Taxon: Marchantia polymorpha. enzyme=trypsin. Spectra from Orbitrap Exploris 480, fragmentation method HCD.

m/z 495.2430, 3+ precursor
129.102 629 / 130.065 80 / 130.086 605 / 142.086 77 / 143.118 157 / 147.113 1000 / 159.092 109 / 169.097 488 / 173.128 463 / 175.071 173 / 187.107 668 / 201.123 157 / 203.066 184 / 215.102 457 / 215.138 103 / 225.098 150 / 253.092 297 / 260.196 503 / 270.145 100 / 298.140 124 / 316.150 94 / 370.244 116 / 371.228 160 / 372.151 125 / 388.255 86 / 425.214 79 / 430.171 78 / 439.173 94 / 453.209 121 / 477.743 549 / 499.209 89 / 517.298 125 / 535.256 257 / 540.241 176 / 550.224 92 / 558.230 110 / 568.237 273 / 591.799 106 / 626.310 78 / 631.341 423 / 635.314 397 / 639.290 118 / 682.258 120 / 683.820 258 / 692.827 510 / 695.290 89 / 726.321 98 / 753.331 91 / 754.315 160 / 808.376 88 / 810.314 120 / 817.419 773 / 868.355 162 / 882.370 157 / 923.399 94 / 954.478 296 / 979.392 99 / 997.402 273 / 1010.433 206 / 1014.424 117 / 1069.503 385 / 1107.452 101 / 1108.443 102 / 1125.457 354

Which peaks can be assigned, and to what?
y(1)+ +K = 147.113, y(2)+ +I = 260.196, y(3)+ +Q = 388.255, y(4)+ +E = 517.298, y(5)+ +N = 631.341, y(6)+ +W = 817.419, y(7)+ +H = 954.478, y(7)++ = 477.743, y(8)+ +N(deam) = 1069.503, y(8)++ = 535.256, y(9)++ +I = 591.799, y(10)++ +S = 635.314, y(11)++ +D = 692.827, b(2)+ +VD = 215.102, y(1)-H2O+ = 129.102, y(1)-NH3+ = 130.086, y(3)-H2O+ = 370.244, y(3)-NH3+ = 371.228, y(10)-H2O++ = 626.310, y(11)-H2O++ = 683.820, a(2)+ = 187.107, int. SI-CO = 173.128, int. DS-CO = 175.071, int. SI = 201.123, int. DS = 203.066, int. N(deam)H-CO = 225.098, int. N(deam)H = 253.092, int. DSI-H2O = 298.140, int. DSI = 316.150, int. NEQ = 372.151, int. WNE = 430.171, int. N(deam)HW = 439.173, int. SIN(deam)H = 453.209, int. WNEQ = 558.230, W immonium = 159.092

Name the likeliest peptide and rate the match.
VDSIN(deam)HWNEQIK
Conf.: confident, 99%

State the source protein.
Uncharacterized protein (AXG93_537s1040, A0A176WE81), residues 283 to 294.

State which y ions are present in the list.
y1, y2, y3, y4, y5, y6, y7, y8, y9, y10 and y11.

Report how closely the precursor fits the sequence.
We calculate m/z 495.2440, so the error is -2.1 ppm.

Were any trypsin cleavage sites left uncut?
Missed cleavages: none.